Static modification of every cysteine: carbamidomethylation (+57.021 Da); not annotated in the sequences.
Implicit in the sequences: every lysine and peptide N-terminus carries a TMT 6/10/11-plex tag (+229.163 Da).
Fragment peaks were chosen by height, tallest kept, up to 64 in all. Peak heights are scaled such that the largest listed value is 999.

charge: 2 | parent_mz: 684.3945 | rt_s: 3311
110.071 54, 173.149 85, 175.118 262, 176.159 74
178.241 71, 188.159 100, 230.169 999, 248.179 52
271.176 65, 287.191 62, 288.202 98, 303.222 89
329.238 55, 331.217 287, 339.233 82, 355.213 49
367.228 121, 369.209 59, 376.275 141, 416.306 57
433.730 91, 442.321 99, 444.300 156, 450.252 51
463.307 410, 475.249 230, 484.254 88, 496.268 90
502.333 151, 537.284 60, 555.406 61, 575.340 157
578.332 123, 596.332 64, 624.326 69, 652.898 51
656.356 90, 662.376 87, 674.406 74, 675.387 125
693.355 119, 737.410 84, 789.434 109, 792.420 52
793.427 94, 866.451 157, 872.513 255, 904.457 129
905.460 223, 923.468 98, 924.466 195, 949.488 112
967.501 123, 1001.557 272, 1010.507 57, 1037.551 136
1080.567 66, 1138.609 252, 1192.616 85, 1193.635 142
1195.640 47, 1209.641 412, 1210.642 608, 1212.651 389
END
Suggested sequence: HEGALETLLR
Probability correct: 0.99
Formula: C57[13C]4H103N16[15N]O18; Calculated monoisotopic mass: 1366.7772 Da; Error: -2.0 ppm; Share of listed intensity explained: 39%; Backbone bonds with an ion: 8 of 9; Protein match: BRO1 domain-containing protein (PDCD6IP, A0ABI7WEA7); Neutral mass: 1366.774 Da; Order not shown by the fragments: G3-A4
Assignments: 230.169 [intact tag], 1001.557 [y9], 175.118 [y1], 872.513 [y8], 475.249 [b7-H2O^2], 866.451 [b6], 502.333 [y4], 675.387 [prec-H2O^2], 967.501 [b7], 367.228 [b1], 949.488 [b7-H2O], 288.202 [y2], 433.730 [b6^2], 496.268 [b2], 484.254 [b7^2], 737.410 [b5], 339.233 [a1], 624.326 [b4], 271.176 [y2-NH3], 596.332 [a4], 369.209 [b5^2], 110.071 [Imm-H]

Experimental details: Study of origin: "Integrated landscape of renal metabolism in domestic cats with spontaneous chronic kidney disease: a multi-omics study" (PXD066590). The origin of the sample is Felis catus. The sample: material: kidney cortex. Peptides were produced with trypsin as the protease. Instrument of acquisition: Orbitrap Fusion Lumos.